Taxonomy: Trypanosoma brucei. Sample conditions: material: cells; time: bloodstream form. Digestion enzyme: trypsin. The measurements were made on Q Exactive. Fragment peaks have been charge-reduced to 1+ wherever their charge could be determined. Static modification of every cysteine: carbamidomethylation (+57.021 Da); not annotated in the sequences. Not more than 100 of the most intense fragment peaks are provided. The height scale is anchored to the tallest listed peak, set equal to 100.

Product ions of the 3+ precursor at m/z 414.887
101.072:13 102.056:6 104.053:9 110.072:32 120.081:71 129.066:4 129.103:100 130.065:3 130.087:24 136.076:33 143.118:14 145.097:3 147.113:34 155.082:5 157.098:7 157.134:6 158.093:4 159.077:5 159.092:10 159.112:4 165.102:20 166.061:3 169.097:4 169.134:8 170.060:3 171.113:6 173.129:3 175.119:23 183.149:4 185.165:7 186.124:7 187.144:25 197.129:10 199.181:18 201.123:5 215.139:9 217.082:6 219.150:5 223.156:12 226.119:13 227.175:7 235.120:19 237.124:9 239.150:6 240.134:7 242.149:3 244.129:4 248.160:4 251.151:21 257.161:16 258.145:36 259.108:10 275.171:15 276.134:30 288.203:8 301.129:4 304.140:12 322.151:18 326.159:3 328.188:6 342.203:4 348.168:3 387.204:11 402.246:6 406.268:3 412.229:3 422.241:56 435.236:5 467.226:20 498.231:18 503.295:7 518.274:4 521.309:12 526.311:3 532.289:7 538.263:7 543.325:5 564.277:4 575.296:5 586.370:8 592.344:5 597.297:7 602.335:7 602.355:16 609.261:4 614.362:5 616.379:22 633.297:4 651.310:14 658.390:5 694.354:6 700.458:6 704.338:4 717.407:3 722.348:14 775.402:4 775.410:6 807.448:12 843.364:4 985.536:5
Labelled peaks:
y1 147.11
y2 275.17
y3 422.24
y4 521.31
y5 592.34
b3 322.15
b4 435.24
b6 651.31
b6^2+ 326.16
b7 722.35
y1-H2O 129.10
y1-NH3 130.09
y2-H2O 257.16
y2-NH3 258.15
y4-H2O 503.30
b3-H2O 304.14
b5-H2O 518.27
b6-H2O 633.30
b7-H2O 704.34
a2 157.10
a7 694.35
int HITD 467.23
int PHITD 564.28
imm. Q 101.07
imm. H 110.07
imm. F 120.08
Rank 1: SPHITDAVFQK
Chance of being right: 99%
Chemical formula: C56H87N15O17; Bond coverage: 7 of 10; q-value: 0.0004; Source protein: Cilia-and flagella-associated protein 96 (Tb11.01.4030, Q382W0); Residues: 36-46